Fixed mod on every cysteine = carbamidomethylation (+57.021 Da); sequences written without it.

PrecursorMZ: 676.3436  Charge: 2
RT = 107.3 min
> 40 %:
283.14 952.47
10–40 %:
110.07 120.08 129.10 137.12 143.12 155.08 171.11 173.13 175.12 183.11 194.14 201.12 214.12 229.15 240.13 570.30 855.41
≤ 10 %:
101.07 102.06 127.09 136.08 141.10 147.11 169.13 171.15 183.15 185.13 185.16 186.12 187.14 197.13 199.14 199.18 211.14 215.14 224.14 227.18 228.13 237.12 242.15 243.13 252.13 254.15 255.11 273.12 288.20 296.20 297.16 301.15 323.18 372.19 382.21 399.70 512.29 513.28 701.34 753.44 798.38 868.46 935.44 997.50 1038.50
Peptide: (carb)-GISVPGPMGPSGPR (confidence 0.99)
Explained intensity: 53%; Bond coverage: 9 of 13; Neutral mass: 1350.673 Da
Ion assignments:
| m/z | ion |
|---|---|
| 175.12 | y1 |
| 513.28 | y5 |
| 570.30 | y6 |
| 701.34 | y7 |
| 798.38 | y8 |
| 399.70 | y8^2+ |
| 855.41 | y9 |
| 952.47 | y10 |
| 214.12 | b2 |
| 301.15 | b3 |
| 935.44 | y10-NH3 |
| 283.14 | b3-H2O |
| 382.21 | b4-H2O |
| 186.12 | a2 |
| 127.09 | int. PG-CO |
| 155.08 | int. PG |
| 169.13 | int. VP-CO |
| 173.13 | int. IS-CO |
| 183.11 | int. IS-H2O |
| 197.13 | int. VP |
| 201.12 | int. IS |
| 252.13 | int. PGP |
| 254.15 | int. VPG |

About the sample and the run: Source organism: Homo sapiens. The sample: material: breast tumour tissue (FFPE) spiked with super-SILAC mix. Fragment ions were generated by HCD.